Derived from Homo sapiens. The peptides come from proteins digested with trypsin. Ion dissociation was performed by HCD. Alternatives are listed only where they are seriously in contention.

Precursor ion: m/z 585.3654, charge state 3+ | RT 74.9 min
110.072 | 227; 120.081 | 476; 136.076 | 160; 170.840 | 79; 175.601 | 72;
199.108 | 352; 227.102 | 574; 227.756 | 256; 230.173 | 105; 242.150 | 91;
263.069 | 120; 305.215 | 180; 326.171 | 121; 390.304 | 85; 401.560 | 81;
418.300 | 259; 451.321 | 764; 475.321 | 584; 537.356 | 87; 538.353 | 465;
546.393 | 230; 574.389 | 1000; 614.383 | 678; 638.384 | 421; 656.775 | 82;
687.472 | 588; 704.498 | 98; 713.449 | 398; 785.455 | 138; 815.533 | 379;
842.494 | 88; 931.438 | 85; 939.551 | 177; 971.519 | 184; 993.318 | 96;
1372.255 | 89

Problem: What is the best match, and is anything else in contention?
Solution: (tmtpro)-LGVLQPEVYK(tmtpro) [strong]

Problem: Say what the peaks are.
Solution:
* 136.076 = immonium Y
* 199.108 = int(PE-28)
* 227.102 = int(PE)
* 242.150 = int(LQ)
* 305.215 = cleaved tag
* 326.171 = int(PEV)
* 390.304 = a1
* 418.300 = b1
* 451.321 = y1
* 475.321 = b2
* 546.393 = a3
* 574.389 = b3
* 614.383 = y2
* 687.472 = b4
* 713.449 = y3
* 815.533 = b5
* 842.494 = y4
* 939.551 = y5

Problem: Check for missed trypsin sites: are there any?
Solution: No site was missed.

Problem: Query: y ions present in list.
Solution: y1, y2, y3, y4 and y5.

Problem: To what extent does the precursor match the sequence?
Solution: Theory gives m/z 585.3618; the error is then +6.2 ppm.

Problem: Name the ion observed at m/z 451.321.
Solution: Ion: y1. m/z: 451.321. Corresponds to the last residue (K), charge 1+.